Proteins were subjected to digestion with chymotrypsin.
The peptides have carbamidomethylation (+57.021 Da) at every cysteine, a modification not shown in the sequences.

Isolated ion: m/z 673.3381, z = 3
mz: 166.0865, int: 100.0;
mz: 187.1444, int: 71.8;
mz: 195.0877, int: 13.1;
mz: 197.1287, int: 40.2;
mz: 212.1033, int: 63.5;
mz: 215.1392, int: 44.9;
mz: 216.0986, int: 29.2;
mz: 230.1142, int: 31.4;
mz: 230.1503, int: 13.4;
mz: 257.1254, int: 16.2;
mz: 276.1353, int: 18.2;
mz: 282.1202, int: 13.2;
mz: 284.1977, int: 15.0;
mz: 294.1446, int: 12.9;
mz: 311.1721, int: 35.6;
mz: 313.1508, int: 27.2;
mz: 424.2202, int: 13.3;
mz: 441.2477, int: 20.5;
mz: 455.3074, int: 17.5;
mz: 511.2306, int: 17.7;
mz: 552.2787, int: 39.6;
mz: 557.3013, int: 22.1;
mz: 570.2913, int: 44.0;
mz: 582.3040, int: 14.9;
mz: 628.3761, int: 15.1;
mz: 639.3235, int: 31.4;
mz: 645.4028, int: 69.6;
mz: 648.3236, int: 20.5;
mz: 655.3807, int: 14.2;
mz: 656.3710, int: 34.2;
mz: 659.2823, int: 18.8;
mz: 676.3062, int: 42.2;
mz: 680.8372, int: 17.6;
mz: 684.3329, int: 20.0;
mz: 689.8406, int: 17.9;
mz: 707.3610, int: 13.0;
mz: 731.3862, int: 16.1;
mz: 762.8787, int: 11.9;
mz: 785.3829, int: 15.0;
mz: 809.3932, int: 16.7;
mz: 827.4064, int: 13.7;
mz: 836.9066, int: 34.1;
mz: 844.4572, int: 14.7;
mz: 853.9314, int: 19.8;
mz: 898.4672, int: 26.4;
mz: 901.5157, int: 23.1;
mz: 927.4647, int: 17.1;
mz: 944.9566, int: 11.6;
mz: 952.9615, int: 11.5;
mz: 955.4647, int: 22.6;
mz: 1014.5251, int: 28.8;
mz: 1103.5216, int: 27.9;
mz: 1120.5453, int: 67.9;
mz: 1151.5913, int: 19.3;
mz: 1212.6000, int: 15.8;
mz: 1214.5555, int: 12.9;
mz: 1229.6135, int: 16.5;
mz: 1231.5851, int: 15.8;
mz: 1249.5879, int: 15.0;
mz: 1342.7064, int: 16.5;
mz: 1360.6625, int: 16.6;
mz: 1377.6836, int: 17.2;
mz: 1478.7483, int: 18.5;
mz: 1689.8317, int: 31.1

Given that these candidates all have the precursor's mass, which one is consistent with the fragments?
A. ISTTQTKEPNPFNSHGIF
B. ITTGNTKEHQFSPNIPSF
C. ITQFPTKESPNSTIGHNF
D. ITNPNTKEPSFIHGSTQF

D. Matches (b and y ions) = 2 for A, 3 for B, 4 for C and 12 for D.

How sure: confident
What each peak is:
y(1) 166.09
y(2) 294.14
y(6) 676.31
y(10) 1120.55
y(11) 1249.59
y(12) 1377.68
y(15) 1689.83
y(17)^2+ 952.96
b(2) 215.14
b(8) 898.47
b(11) 1229.61
b(12) 1342.71
y(2)-H2O 276.14
y(6)-NH3 659.28
y(10)-NH3 1103.52
y(11)-H2O 1231.59
y(12)-NH3 1360.66
y(12)-NH3^2+ 680.84
y(15)-NH3^2+ 836.91
b(2)-H2O 197.13
b(3)-H2O 311.17
b(11)-NH3 1212.60
b(13)-H2O^2+ 731.39
b(16)-H2O^2+ 853.93
a(2) 187.14
int HG 195.09
int NP 212.10
int TN 216.10
int TQ 230.11
int TK 230.15
int HGS 282.12
int TNP 313.15
int PNTK 441.25
int PNTKE 570.29
int PSFIH 582.30
int PSFIHG 639.32